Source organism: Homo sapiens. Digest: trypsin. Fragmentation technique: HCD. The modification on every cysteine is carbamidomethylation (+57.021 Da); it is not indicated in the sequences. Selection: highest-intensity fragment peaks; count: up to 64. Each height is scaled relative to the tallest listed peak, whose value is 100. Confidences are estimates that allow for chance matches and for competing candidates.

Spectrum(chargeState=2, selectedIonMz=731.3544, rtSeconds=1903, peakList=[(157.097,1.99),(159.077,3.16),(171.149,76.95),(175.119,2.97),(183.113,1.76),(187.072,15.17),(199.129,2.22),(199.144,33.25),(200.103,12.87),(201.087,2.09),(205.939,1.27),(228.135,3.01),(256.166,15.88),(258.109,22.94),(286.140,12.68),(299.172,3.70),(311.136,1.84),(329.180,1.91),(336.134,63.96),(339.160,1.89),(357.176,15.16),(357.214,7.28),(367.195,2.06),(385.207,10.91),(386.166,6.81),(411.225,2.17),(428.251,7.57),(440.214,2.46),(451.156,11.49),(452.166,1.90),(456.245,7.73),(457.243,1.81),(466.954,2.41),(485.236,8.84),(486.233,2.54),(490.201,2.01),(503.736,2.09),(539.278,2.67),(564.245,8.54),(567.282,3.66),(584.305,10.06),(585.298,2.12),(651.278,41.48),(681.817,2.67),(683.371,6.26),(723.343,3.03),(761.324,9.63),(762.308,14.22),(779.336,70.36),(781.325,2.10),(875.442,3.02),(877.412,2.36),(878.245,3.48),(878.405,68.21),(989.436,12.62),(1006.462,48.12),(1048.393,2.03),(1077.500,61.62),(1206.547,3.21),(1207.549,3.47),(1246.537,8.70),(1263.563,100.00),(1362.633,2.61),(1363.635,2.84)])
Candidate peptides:
1) VVGEAQVQ[+0.9840]SLDCR 0.99
PTMs: deamidation on Q8 | Calculated mass: 1460.6929 Da | From protein: Interferon regulatory factor 9 (IRF9, Q00978) | Location: 230-242 | Protein's organism: Homo sapiens | Measured neutral mass: 1460.694 Da | Residues whose order the peaks leave open: Q8-C12
Annotation:
ion	m/z
y1 +R	175.119
y6	779.336
y7 +V	878.405
y8 +Q	1006.462
y8 2+	503.736
y9 +A	1077.500
y10 +E	1206.547
y11 +G	1263.563
y12 +V	1362.633
y12 2+	681.817
b2 +VV	199.144
b3 +G	256.166
b4 +E	385.207
b5 +A	456.245
b6 +Q	584.305
b7 +V	683.371
y6-H2O	761.324
y6-NH3	762.308
y8-NH3	989.436
y11-NH3	1246.537
b4-H2O	367.195
b6-NH3	567.282
a2	171.149
a4	357.214
a5	428.251
internal VG	157.097
internal GE-CO	159.077
internal GE	187.072
internal AQ	200.103
internal EA	201.087
internal QV	228.135
internal GEA	258.109
internal VGE	286.140
internal AQV	299.172
internal QVQ[+0.9840]	357.176
internal GEAQ	386.166
y10 13C	1207.549
y12 13C	1363.635